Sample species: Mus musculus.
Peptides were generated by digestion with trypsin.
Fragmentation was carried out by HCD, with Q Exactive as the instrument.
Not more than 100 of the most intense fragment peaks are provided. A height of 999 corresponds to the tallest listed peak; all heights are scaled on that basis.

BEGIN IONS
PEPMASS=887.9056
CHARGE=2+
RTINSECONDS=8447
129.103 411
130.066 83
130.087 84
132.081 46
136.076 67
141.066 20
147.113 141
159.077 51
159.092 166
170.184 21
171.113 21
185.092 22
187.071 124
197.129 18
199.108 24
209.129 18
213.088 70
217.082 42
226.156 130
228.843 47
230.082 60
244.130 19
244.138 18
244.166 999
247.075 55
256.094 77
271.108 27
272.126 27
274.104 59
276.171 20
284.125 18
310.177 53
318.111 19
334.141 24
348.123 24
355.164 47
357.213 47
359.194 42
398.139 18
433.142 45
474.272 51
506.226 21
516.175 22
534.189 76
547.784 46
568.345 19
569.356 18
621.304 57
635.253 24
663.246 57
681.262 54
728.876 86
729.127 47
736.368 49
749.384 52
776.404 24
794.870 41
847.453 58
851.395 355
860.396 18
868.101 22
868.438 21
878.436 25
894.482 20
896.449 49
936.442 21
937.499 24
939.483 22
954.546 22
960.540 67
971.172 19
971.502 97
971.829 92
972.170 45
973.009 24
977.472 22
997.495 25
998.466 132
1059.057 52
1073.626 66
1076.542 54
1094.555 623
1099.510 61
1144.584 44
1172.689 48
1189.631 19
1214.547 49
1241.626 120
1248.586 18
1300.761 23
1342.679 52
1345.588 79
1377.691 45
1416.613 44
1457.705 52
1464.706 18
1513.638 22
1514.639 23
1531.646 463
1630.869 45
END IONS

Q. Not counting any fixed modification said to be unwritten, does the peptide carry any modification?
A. Modifications to report: none.

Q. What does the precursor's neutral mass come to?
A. 1773.797 Da, i.e. (m/z − 1.00728) × 2.

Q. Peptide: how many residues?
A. Residues: 15.

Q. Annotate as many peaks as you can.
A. y1 (147.113) | y2 (244.166) | y3 (359.194) | y6 (749.384) | y7 (896.449) | y8 (997.495) | y9 (1094.555) | y9++ (547.784) | y10 (1241.626) | y10++ (621.304) | y11 (1342.679) | y12 (1457.705) | y13++ (794.870) | b2 (187.071) | b3 (318.111) | b4 (433.142) | b5 (534.189) | b6 (681.262) | b12 (1416.613) | b13 (1531.646) | y1-H2O (129.103) | y1-NH3 (130.087) | y2-H2O (226.156) | y7-H2O (878.436) | y9-H2O (1076.542) | b5-H2O (516.175) | b6-H2O (663.246) | b13-H2O (1513.638) | b13-NH3 (1514.639) | a2 (159.077) | internal PT-CO (171.113) | internal DP-CO (185.092) | internal PT (199.108) | internal DP (213.088) | internal DT (217.082) | internal MD (247.075) | internal FK (276.171) | internal MDT (348.123) | internal PTFK (474.272) | internal KFDD (506.226) | internal PTFKFD (736.368)

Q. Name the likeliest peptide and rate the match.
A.
  GEMDTFPTFKFDDPK (confidence 99%)